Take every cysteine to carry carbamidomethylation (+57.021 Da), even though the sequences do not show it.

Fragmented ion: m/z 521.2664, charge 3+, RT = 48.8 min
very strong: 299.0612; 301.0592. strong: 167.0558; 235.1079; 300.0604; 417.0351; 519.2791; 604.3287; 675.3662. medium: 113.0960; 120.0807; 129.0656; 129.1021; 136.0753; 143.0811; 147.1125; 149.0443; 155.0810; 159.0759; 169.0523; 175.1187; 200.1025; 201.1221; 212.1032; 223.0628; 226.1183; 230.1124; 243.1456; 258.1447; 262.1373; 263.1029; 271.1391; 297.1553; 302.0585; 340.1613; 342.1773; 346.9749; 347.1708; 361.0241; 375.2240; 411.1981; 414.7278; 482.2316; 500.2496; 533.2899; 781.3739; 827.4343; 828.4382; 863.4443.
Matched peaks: 129.07 (b2); 129.10 (y1-18); 147.11 (y1); 200.10 (b3); 212.10 (int AAS-18); 230.11 (int AAS); 243.15 (a4); 258.14 (y2-18); 271.14 (b4); 342.18 (b5); 375.22 (y3); 411.20 (b6-18); 482.23 (b7-18); 500.25 (b7); 533.29 (y5); 604.33 (y6); 675.37 (y7); 863.44 (y9)
Candidate peptides:
#1 AGAAASAAQSTAASAVEK - almost certain, 99%
Molecular formula: C63H108N20O26
Monoisotopic mass: 1560.7744 Da
Error: +1.9 ppm
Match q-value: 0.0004
Protein match: SMP-LTD domain-containing protein (CHLRE_01g044600v5, A0A2K3E7M7)
Observed mass: 1560.777 Da

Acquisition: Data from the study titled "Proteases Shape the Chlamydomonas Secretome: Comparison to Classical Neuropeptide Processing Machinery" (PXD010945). The analysed material came from Chlamydomonas reinhardtii. Sample details: material: soluble secretome of mating gametes; extract: SDS-PAGE gel slice, tryptic digest. Digestion protease: trypsin. Instrument | Orbitrap Fusion.